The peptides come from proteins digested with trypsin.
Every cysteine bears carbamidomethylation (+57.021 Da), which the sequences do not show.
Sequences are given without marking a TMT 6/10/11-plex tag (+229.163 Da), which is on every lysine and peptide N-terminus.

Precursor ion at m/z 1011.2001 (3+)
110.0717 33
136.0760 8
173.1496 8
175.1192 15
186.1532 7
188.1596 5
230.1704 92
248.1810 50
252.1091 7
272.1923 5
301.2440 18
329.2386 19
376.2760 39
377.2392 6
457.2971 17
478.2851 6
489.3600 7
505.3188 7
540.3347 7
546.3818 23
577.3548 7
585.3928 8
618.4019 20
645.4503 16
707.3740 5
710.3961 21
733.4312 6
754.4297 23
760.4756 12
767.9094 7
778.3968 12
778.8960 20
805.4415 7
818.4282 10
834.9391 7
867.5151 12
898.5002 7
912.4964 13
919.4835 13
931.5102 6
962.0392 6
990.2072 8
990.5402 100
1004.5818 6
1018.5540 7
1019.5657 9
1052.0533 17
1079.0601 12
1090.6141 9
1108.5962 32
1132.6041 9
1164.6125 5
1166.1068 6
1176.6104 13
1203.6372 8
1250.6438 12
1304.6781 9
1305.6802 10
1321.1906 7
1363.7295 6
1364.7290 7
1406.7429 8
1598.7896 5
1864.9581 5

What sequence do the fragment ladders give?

The precursor's neutral mass is 3030.578 Da, given m/z 1011.2001 and charge 3+.

The y-ion series, read from the C-terminus, with a start of 19.018 (water plus a proton):
y1 376.2760: +357.2582 = K(+229.16)
y2 489.3600: +113.0840 = L/I
y3 546.3818: +57.0218 = G
y4 645.4503: +99.0685 = V
y5 760.4756: +115.0253 = D
y(n) 1090.6141: +330.1385 = an open gap
y(n) 1250.6438: +160.0297 = C(+57.02)
y(n) 1363.7295: +113.0857 = L/I
Going from the last y ion to the whole peptide (MH+): 1667.86 = an open gap

b ions read from the N-terminal end; the starting point is a proton (1.007):
b1 377.2392: +376.2319 = F with the terminal +229.16
b2 478.2851: +101.0459 = T
b3 577.3548: +99.0697 = V
b5 805.4415: +228.0867 = a gap, perhaps M + P, or N + N
b6 919.4835: +114.0420 = N
b7 1018.5540: +99.0705 = V
b8 1132.6041: +114.0501 = N
b9 1203.6372: +71.0331 = A
b10 1304.6781: +101.0409 = T

Across the two ladders, b 1304.6781 to the complement of y 1363.7295: 364.19 = an open gap

From these steps alone: FTV(228.0867 Da)NVNAT(364.19 Da)LC(330.1385 Da)DVGLK. Read L as L or I.

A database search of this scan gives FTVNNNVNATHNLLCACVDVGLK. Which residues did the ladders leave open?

- NN: calculated 228.086, observed 228.0867
- HNL: calculated 364.186, observed 364.19
- AC[+57.0215]V: calculated 330.136, observed 330.1385
The whole peptide comes to 3030.578 Da, against 3030.578 measured.

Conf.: near certain, 99%
Ions assigned: 376.2760 is y1 | 489.3600 is y2 | 546.3818 is y3 | 645.4503 is y4 | 760.4756 is y5 | 1090.6141 is y8 | 1250.6438 is y9 | 1363.7295 is y10 | 377.2392 is b1 | 478.2851 is b2 | 577.3548 is b3 | 805.4415 is b5 | 919.4835 is b6 | 1018.5540 is b7 | 1132.6041 is b8 | 1203.6372 is b9 | 1304.6781 is b10 | 778.3968 is b12^2+ | 834.9391 is b13^2+ | 110.0717 is Imm-H | 230.1704 is cleaved tag | 778.8960 is b12^2+ isotope | 1305.6802 is b10 isotope | 1364.7290 is y10 isotope